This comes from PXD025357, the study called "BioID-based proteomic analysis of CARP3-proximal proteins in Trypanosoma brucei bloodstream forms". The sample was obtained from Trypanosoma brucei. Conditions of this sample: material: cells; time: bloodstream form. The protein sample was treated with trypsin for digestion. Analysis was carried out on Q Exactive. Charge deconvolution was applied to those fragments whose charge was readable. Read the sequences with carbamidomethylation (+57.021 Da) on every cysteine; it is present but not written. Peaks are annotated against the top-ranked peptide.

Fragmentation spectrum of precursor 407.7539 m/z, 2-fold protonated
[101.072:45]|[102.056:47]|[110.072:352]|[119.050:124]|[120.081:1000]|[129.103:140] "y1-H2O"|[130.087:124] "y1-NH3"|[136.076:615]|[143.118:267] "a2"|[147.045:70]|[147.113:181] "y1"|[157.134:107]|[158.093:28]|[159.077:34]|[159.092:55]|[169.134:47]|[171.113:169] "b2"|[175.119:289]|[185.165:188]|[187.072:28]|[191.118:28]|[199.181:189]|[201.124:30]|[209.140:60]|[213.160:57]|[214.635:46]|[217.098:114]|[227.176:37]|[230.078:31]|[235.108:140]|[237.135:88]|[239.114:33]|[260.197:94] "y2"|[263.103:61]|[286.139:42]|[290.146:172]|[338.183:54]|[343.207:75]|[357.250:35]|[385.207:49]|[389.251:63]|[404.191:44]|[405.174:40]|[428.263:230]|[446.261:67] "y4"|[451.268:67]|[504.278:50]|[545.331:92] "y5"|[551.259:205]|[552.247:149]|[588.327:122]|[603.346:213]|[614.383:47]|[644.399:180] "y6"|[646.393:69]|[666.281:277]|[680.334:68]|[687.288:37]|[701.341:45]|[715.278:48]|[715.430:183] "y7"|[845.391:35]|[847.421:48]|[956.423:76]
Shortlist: {"VAVVDALK": "99%"}
Precursor error: -3.4 ppm
Intensity explained: 19%
Backbone bonds with an ion: 6 of 7
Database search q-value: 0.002
Protein: Protein kinase, putative (Tb10.70.4100, Q38BR3)
Protein positions: 552-559
Protein's organism: Trypanosoma brucei
Residues whose order the peaks leave open: D5-A6